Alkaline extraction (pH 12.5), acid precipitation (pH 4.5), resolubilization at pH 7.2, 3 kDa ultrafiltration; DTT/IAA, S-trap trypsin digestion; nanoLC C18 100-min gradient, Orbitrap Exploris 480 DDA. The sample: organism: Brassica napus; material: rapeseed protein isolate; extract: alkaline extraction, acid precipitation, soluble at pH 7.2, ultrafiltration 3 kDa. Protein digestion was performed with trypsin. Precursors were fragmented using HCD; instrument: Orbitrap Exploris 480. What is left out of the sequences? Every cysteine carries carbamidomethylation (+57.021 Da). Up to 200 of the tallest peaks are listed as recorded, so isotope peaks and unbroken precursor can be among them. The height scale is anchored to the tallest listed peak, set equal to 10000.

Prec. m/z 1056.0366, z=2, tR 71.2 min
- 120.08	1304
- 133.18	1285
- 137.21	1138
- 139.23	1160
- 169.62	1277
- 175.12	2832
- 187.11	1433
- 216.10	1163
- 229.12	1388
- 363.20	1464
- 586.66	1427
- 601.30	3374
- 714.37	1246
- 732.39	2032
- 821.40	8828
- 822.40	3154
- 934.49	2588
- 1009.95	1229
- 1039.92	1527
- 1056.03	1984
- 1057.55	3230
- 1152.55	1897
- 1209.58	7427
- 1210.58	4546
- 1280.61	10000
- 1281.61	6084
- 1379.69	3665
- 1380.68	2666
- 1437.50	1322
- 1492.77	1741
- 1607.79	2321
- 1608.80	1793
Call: SVGFLDLVAGSMIPFCLER (99%)
Modified residues: only the fixed ones
Elemental formula: C95H151N23O27S2
Calculated mass: 2110.0591 Da
Matched intensity: 76%
Backbone bonds with an ion: 10 of 18
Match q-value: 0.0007
Labelled peaks: 120.08: immonium F, 175.12: y1, 187.11: b2, 216.10: internal AGS, 229.12: internal LD, 601.30: b6-H2O, 732.39: b7, 821.40: y6, 822.40: y6 M+1, 934.49: y7, 1152.55: y9, 1209.58: y10, 1210.58: y10 M+1, 1280.61: y11, 1281.61: y11 M+1, 1379.69: y12, 1492.77: y13, 1607.79: y14, 1608.80: y14 M+1